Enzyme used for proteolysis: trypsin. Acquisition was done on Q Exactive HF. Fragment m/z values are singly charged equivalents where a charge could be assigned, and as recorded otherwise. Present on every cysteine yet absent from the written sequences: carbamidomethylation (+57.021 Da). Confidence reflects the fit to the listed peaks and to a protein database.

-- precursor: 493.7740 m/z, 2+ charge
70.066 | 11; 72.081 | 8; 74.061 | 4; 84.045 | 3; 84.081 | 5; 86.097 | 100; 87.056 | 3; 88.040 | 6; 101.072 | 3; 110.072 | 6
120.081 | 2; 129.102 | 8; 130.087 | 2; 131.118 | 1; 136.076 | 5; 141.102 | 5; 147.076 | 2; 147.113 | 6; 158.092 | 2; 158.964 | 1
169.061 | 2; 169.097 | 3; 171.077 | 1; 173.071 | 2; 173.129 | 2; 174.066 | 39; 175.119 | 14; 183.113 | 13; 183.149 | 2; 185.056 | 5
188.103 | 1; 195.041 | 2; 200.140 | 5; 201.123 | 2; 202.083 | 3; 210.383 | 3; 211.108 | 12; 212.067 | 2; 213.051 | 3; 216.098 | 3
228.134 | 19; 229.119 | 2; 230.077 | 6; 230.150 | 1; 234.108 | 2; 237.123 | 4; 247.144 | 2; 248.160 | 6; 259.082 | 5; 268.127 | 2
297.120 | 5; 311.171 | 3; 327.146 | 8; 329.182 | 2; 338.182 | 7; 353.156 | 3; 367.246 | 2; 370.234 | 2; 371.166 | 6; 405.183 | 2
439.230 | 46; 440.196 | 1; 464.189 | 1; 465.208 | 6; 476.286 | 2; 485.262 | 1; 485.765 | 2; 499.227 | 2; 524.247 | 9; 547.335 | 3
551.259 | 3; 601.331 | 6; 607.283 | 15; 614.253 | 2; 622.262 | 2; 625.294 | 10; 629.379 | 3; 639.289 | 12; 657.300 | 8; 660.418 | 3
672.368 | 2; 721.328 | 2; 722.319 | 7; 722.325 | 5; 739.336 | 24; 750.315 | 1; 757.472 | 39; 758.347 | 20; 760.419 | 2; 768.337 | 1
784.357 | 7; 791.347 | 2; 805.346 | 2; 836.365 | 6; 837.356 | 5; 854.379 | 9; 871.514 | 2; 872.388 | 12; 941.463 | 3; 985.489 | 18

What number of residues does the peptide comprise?
Its length is 8 residues.

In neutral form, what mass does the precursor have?
Take the m/z, subtract 1.00728, multiply what remains by 2, and you get 985.533 Da.

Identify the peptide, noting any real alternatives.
{"DNPIRPFK": 0.99}

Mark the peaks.
70.07 is imm(P) | 84.08 is imm(K-NH3) | 86.10 is imm(L/I) | 87.06 is imm(N) | 88.04 is a1 | 120.08 is imm(F) | 129.10 is y1-H2O | 130.09 is y1-NH3 | 147.11 is y1 | 202.08 is a2 | 212.07 is b2-H2O | 213.05 is b2-NH3 | 230.08 is b2 | 338.18 is b6-H2O²⁺ | 367.25 is internal PIR | 485.26 is prec-NH3²⁺ | 547.34 is y4 | 660.42 is y5 | 757.47 is y6 | 871.51 is y7

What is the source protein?
Phosphoglycerate kinase (pgk, A0A060HG26), residues 190 to 197.

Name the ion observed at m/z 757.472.
The ion observed at m/z 757.472 is y6. It represents the last 6 residues (PIRPFK), charge 1+.

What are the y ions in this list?
y1, y4, y5, y6 and y7.

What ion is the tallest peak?
You are looking at imm(L/I) at m/z 86.097, which corresponds to the immonium ion of leucine or isoleucine.